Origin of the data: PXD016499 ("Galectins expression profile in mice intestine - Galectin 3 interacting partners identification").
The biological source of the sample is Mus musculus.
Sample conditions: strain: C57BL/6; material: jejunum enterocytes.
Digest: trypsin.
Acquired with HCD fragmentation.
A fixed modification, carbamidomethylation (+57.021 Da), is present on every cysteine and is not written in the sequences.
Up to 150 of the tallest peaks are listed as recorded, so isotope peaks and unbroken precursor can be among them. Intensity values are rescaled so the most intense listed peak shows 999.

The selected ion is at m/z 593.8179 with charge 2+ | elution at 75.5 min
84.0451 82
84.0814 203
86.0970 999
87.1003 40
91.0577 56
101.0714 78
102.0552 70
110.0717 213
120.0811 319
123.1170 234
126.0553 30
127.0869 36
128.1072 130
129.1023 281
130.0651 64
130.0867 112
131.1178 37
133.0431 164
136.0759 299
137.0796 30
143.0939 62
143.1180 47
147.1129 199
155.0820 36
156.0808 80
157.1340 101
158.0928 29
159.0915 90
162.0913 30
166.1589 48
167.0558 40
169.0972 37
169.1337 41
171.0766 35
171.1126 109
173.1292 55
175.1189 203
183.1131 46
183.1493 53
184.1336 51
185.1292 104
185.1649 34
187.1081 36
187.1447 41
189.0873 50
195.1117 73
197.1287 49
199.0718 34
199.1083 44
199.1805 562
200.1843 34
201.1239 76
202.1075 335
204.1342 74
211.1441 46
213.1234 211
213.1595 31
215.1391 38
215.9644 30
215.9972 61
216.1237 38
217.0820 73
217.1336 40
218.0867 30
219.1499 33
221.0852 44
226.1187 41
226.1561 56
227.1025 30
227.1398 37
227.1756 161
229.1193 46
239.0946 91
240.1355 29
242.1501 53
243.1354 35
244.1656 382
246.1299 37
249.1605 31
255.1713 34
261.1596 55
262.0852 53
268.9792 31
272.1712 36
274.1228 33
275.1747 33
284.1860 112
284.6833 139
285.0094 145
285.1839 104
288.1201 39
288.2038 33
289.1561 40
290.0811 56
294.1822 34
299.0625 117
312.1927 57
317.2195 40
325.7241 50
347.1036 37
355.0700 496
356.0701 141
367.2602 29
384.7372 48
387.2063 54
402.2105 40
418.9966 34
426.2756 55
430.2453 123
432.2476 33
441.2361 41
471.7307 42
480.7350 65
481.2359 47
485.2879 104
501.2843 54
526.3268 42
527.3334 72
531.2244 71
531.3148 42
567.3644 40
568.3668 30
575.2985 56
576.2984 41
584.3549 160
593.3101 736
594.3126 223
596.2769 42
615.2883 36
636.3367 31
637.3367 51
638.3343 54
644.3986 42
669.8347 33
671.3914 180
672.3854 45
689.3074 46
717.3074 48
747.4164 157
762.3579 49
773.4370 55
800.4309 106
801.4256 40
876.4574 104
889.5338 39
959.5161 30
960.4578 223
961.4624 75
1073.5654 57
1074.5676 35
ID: LLCEGLAWPK
Match confidence: 0.99
Mods: only the fixed ones; Chemical formula: C55H87N13O14S; Calculated mass: 1185.6216 Da; Share of listed intensity explained: 33%; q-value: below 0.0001; Measured neutral mass: 1185.621 Da; Residues whose order the peaks leave open: G5-L6
Assignments: immonium E-H2O at 84.0451, immonium K-NH3 at 84.0814, immonium L/I at 86.0970, immonium L/I 13C at 87.1003, immonium E at 102.0552, y1-H2O at 129.1023, y1-NH3 at 130.0867, immonium C(cam) at 133.0431, y1 at 147.1129, immonium W at 159.0915, a2 at 199.1805, a2 13C at 200.1843, y2-H2O at 226.1561, y2-NH3 at 227.1398, b2 at 227.1756, int. GLA at 242.1501, y2 at 244.1656, int. CEG at 347.1036, b3 at 387.2063, y3 at 430.2453, y8-H2O++ at 471.7307, y8++ at 480.7350, y8++ 13C at 481.2359, y4 at 501.2843, y6 at 671.3914, y7 at 800.4309, y8 at 960.4578, y8 13C at 961.4624